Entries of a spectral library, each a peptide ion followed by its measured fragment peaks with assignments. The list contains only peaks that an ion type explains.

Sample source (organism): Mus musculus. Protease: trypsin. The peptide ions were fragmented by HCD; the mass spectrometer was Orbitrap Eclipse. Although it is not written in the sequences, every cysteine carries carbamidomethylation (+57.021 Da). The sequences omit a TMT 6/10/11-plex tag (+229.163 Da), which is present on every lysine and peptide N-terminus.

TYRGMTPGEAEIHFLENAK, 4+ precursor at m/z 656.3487
110.0712 80 H immonium
120.0807 15 F immonium
136.0756 3 Y immonium
155.0814 2 int. PG
201.0868 2 int. EA
230.1700 32 whole tag
251.1500 4 int. IH
257.1395 5 int. HF-CO
284.1240 4 int. PGE
285.1346 5 int. HF
331.2179 3 b1
355.1611 3 int. PGEA
376.2757 25 y1
398.2182 2 int. IHF
447.3127 14 y2
470.2495 3 b6 2+
484.2037 4 int. PGEAE
544.3295 2 y3-NH3
547.2867 4 b8 2+
558.2819 4 b13 3+
558.6165 4 b13 3+ 13C
561.3558 21 y3
611.8080 32 b9 2+
647.3267 25 b10 2+
672.3876 5 y4-H2O
673.3740 3 y4-NH3
690.3976 25 y4
711.8478 100 b11 2+
768.3898 27 b12 2+
803.4823 21 y5
821.4175 3 b5-NH3
922.4653 6 b6-NH3
939.4911 4 b6
950.5506 14 y6
1222.6074 5 b9
1293.6456 3 b10
1394.6920 7 a11
1422.6869 17 b11
Estimated confidence: firm, 99%

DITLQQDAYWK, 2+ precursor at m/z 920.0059
136.0756 10 Y immonium
159.0916 11 W immonium
215.1387 3 int. IT
230.1699 100 whole tag
244.0925 3 int. QD
345.1968 46 b1
376.2753 32 y1
430.2859 16 a2
458.2806 17 b2
531.3328 5 a3
541.3172 6 b3-H2O
559.3282 23 b3
562.3543 14 y2
644.4182 3 a4
654.4020 3 b4-H2O
672.4118 10 b4
725.4171 9 y3
772.4742 3 a5
796.4536 8 y4
800.4691 6 b5
911.4811 3 y5
1043.5559 15 b7
1114.5914 6 b8
1150.5698 3 y7-NH3
Estimated confidence: firm, 99%